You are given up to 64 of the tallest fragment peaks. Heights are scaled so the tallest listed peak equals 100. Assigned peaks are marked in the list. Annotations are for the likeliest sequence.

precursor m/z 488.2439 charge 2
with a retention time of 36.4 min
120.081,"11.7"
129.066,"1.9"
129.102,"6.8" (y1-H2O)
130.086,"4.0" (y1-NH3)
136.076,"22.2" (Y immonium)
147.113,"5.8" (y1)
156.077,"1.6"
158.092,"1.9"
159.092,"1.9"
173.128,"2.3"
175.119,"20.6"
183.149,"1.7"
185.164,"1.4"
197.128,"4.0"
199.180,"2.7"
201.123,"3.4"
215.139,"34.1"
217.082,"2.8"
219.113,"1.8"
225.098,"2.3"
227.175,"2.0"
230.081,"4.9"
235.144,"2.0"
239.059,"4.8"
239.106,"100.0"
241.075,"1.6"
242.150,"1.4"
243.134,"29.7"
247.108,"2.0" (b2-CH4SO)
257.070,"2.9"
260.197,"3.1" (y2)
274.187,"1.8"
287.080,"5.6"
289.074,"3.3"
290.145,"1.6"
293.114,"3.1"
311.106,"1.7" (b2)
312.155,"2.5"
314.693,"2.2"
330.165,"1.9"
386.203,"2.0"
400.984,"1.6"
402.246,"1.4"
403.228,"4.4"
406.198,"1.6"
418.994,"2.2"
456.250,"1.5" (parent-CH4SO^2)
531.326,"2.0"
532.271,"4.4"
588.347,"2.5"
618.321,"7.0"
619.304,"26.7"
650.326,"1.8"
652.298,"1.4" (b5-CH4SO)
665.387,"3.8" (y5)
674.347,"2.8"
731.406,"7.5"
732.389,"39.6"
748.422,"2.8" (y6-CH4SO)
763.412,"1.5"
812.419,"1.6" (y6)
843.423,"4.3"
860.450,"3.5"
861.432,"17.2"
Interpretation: YM[+15.9949]YEILK (prob. 0.25); or YM[+15.9949]YELLK (prob. 0.25); or anything else (prob. 0.50)

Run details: The specimen is from Homo sapiens. Sample conditions: strain: SMS-CTR; material: rhabdomyosarcoma cell line; genotype: HRAS Q61K mutant; extract: multiplexed kinase inhibitor bead enrichment. Proteins were cut into peptides with trypsin. The peptide ions were fragmented by HCD; the mass spectrometer was Q Exactive HF.